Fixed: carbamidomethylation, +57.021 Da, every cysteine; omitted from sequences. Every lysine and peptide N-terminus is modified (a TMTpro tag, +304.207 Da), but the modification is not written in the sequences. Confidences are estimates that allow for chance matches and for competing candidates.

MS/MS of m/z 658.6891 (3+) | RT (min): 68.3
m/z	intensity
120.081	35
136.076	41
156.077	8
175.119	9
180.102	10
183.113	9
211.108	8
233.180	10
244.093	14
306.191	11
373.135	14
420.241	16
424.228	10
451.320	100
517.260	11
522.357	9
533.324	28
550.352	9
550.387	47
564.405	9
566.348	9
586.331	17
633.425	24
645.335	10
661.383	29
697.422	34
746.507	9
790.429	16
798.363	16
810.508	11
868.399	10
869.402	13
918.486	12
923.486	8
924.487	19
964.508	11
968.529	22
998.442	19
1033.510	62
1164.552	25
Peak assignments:
451.320  y1
550.387  y2
697.422  y3
810.508  y4
420.241  b1
533.324  b2
661.383  b3
790.429  b4
918.486  b6
1033.510  b7
1164.552  b8
633.425  y3-64
746.507  y4-64
244.093  GAD internal
373.135  EGAD internal
Rank 1: DIQEGADMLM[+15.9949]VK
Match confidence: very high
Alternative assignments: none close
Mods: oxidation on M10 | Monoisotopic mass: 1973.0459 Da | Intensity explained: 56% | Protein match: Delta-aminolevulinic acid dehydratase (Alad, P10518) | Location: 241-252 | Species: Mus musculus | Neutral mass: 1973.045 Da

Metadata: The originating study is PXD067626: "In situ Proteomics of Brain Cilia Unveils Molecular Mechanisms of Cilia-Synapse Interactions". The specimen is from Mus musculus. The peptides result from digestion with trypsin. MS2 fragmentation method: HCD.